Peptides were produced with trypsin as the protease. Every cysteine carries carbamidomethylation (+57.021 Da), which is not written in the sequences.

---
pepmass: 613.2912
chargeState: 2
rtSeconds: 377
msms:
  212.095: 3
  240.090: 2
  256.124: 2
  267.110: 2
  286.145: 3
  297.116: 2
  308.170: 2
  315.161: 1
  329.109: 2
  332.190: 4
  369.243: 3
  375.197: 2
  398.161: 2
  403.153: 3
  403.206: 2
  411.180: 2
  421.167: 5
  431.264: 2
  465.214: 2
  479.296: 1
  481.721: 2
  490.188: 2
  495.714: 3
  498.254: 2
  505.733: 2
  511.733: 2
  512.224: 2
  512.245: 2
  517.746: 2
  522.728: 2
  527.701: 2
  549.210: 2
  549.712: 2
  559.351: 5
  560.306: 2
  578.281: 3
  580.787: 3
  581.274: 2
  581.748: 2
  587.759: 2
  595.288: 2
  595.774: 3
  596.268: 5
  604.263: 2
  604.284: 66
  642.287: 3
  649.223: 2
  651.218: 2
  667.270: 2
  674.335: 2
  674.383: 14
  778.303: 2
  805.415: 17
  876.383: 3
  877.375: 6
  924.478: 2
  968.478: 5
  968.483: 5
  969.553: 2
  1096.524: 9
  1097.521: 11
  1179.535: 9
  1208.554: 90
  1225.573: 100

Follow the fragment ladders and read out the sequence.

The neutral mass is 1224.568 Da for the 2+ precursor at m/z 613.2912.

y ions read from the C-terminal end; the starting point is water plus a proton (19.018):
y? 332.190: +313.172 = an unassigned stretch
y? 431.264: +99.074 = V
y? 559.351: +128.087 = K
y? 674.383: +115.032 = D
y? 805.415: +131.032 = M
y? 968.483: +163.068 = Y
y? 1097.521: +129.038 = E
Step from the last y ion to MH+: 128.05 = Q

So far the sequence reads QEYMDKV<gap 313.172>, with masses in place of the unread parts.

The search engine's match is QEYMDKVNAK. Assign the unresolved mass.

NAK accounts for the 313.172 gap (calc. 313.175).
Peptide mass: 1224.581 Da (calculated).

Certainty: confident, 99%
Ions assigned: y3 (332.190); y4 (431.264); y5 (559.351); y6 (674.383); y7 (805.415); y7^2 (403.206); y8 (968.483); y9 (1097.521); b3 (421.167); b6^2 (398.161); y3-17 (315.161); b3-18 (403.153); b5-18 (649.223); b6-17 (778.303); b7-18 (876.383); b7-17 (877.375); b8-18^2 (495.714); parent-18^2 (604.284); parent (1225.573)